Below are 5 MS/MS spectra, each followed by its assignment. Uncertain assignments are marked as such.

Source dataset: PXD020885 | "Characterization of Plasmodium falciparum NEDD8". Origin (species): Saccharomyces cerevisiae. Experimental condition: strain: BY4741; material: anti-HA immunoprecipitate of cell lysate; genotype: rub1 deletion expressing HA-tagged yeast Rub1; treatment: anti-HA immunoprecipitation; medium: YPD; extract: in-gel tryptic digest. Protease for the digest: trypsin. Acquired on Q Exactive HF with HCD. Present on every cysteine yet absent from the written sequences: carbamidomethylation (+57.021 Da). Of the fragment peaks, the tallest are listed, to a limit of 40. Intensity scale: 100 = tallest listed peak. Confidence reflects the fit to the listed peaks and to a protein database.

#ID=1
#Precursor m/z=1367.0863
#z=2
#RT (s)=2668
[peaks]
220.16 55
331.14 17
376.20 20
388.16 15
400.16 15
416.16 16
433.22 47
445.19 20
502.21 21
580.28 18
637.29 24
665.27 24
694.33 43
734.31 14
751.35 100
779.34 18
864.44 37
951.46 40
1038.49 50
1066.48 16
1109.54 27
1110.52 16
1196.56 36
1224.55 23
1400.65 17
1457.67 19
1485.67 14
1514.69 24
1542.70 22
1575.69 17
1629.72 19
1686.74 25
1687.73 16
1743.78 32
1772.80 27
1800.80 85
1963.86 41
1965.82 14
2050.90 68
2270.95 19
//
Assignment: GGGGSFGYSYGGGS(fo)GGGFSASSLGGGFGGGSR, fairly high, 85%; alternatively another sequence or form, very low, 15%
Monoisotopic mass: 2732.1487 Da
Share of listed intensity explained: 74%
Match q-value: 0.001
Precursor neutral mass: 2732.158 Da
Order not shown by the fragments: G1-F6, G7-Y8, G17-F18, G29-R32
Ion assignments:
y_4: 376.20
y_5: 433.22
b_6-H2O: 445.19
b_7-H2O: 502.21
y_6: 580.28
y_7: 637.29
b_8-H2O: 665.27
y_8: 694.33
y_9-NH3: 734.31
y_9: 751.35
y_10: 864.44
y_11: 951.46
y_12: 1038.49
y_13: 1109.54
y_14: 1196.56
y_16: 1400.65
y_17: 1457.67
y_18: 1514.69
y_19: 1629.72
y_20: 1686.74
y_21: 1743.78
y_22: 1800.80
y_23: 1963.86
y_24: 2050.90
y_26: 2270.95

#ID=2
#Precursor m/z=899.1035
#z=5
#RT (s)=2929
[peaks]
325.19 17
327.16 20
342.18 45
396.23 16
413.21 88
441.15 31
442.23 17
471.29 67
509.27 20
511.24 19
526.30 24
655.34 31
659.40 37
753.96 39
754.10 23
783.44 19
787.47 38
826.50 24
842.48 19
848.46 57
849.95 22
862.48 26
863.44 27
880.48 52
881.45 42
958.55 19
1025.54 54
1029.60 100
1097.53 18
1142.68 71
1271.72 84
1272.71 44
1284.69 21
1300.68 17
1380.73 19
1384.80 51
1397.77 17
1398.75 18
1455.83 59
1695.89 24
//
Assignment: ITTIEEIFLHSLPVKEFQIIDTLLPGLQDEVMNIKPVQK as its M+2 isotope, low, 60%; alternatively another sequence or form, low, 40%
Precursor neutral mass: 4490.481 Da (M+2 peak)
Ion assignments:
y_4: 471.29
y_7: 826.50
y_15 2+: 848.46
y_23 3+: 880.48
b_11: 1284.69
y_11: 1300.68
b_12: 1397.77
y_15: 1695.89

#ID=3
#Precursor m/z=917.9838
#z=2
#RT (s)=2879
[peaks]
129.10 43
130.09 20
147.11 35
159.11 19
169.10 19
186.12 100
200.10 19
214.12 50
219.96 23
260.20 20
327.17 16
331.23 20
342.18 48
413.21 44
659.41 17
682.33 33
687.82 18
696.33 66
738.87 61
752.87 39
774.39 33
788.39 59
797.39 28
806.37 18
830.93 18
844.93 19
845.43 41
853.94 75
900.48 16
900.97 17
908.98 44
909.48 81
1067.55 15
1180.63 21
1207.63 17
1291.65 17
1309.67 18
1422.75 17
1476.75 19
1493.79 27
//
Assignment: NVQALEIELQSQLALK with a calcium ion in place of two protons (+37.947 Da); the site is not settled, fairly high, 90%
Precursor neutral mass: 1833.953 Da
Ion assignments:
y_1-H2O: 129.10
y_1-NH3: 130.09
y_1: 147.11
a_2: 186.12
internal QA: 200.10
b_2: 214.12
y_2: 260.20
y_3: 331.23
b_3: 342.18
b_4: 413.21
y_6: 659.41
b_7: 806.37
precursor-H2O 2+: 908.98
precursor-NH3 2+: 909.48
y_11-H2O: 1291.65
y_11: 1309.67
y_12: 1422.75
y_13-NH3: 1476.75
y_13: 1493.79

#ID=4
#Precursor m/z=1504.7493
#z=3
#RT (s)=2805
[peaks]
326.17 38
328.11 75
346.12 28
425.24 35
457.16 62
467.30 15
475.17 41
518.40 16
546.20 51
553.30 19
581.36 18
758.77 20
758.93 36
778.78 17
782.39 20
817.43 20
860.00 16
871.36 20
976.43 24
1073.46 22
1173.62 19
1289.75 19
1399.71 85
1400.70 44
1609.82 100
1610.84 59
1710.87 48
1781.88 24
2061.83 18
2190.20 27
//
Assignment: (ac)-SDTEAPVEVQEDFEVVEEFTPVVLATPIPEEVQQAQTEIK, low, 40%; alternatively another sequence or form, low, 60%
Precursor neutral mass: 4511.226 Da
Ion assignments:
internal PVE: 326.17
b_3-H2O: 328.11
b_3: 346.12
internal PVEV: 425.24
b_4-H2O: 457.16
b_4: 475.17
b_5: 546.20
internal PVVLAT: 581.36
y_7: 817.43
b_8: 871.36
y_10: 1173.62
y_12: 1399.71
y_14: 1609.82
y_15: 1710.87
y_20: 2190.20

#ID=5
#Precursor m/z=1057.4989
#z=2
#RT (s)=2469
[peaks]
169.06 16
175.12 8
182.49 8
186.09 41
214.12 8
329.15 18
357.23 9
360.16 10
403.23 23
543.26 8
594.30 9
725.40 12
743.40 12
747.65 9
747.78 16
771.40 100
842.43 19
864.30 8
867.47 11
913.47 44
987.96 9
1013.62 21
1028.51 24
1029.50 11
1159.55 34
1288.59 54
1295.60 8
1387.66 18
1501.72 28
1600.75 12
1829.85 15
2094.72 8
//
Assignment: GQVGGDVNVEMDAAPGVDLS(fo)R, fairly high, 85%; alternatively another sequence or form, very low, 15%
Monoisotopic mass: 2112.9746 Da
Share of listed intensity explained: 75%
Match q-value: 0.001
Precursor neutral mass: 2112.983 Da
Order not shown by the fragments: G1-Q2, G4-D6, P15-D18, L19-S20
Ion assignments:
b_2-NH3: 169.06
y_1: 175.12
b_2: 186.09
internal VN: 214.12
internal DVN: 329.15
internal VEM: 360.16
y_3: 403.23
y_7: 771.40
y_8: 842.43
y_9: 913.47
y_10: 1028.51
y_11: 1159.55
y_12: 1288.59
y_13: 1387.66
y_14: 1501.72
y_15: 1600.75
y_18: 1829.85